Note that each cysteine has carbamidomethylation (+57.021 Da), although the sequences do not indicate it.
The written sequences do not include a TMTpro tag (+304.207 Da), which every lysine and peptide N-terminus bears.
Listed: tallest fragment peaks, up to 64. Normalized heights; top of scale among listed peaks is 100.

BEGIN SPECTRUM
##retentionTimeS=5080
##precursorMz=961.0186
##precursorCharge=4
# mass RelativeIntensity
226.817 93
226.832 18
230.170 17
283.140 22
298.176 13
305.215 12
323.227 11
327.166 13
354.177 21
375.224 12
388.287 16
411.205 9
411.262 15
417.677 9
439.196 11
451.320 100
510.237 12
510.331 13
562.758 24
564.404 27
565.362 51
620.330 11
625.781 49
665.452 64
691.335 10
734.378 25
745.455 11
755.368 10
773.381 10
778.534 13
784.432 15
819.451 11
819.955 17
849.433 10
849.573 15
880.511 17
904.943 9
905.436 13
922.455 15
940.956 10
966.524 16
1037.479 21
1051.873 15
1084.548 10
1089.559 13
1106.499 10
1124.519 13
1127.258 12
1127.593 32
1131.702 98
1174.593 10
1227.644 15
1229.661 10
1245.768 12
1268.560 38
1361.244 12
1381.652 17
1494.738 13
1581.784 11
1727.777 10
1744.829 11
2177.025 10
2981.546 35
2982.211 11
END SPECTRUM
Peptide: NNSNSTDSSGILSYPNSGTPVTLVPGQAITLK [0.99]
Modified residues: only the fixed ones | Share of listed intensity explained: 47% | Backbone bonds with an ion: 16 of 31 | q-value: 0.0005 | Measured neutral mass: 3840.045 Da
Fragment matches: int. PGQ = 283.140, int. TPV = 298.176, cleaved tag = 305.215, int. PGQA = 354.177, int. PVTL = 411.262, y1 = 451.320, int. PVTLV = 510.331, y2 = 564.404, b3 = 620.330, y3 = 665.452, b4 = 734.378, y4 = 778.534, y5 = 849.573, b6-NH3 = 905.436, b6 = 922.455, b7 = 1037.479, b8-H2O = 1106.499, b8 = 1124.519, y8 = 1131.702, b10 = 1268.560, b11 = 1381.652, b12 = 1494.738, b13 = 1581.784, b14 = 1744.829

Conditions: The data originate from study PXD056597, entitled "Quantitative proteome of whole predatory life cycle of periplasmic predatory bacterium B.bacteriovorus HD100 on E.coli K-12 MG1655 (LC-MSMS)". Species sampled: Bdellovibrio bacteriovorus HD100. Recorded for this sample: strain: HD100 and K-12 MG1655; material: cell pellet; genotype: wild type; medium: Ca/HEPES buffer. Digestion of the proteins employed trypsin. Instrument | Orbitrap Fusion Lumos.